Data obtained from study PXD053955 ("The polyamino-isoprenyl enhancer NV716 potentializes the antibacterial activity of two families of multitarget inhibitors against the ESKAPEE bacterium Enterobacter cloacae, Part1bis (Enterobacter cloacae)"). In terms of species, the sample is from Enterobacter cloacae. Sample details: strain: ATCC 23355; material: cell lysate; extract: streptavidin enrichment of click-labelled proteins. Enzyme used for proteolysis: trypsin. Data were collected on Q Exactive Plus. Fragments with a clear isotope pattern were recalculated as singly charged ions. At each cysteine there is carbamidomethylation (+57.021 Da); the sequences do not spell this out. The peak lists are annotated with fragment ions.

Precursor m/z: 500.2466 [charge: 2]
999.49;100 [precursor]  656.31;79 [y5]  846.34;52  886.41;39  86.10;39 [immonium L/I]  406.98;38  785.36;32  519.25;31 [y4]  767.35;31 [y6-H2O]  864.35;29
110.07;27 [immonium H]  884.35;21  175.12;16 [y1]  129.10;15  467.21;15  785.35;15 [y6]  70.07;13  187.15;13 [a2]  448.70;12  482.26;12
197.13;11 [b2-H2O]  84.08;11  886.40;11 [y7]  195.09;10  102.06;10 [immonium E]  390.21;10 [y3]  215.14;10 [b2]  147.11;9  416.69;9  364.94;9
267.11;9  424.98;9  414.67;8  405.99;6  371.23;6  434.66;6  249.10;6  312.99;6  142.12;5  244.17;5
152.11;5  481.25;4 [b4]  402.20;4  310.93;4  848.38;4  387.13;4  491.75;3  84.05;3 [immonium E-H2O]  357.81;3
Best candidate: LTEHEQSR
Confidence: high
Modified residues: none
Chemical formula: C40H66N14O16
Theoretical neutral mass: 998.4781 Da
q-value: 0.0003
Observed mass: 998.479 Da
Residues the ladder does not order: Q6-S7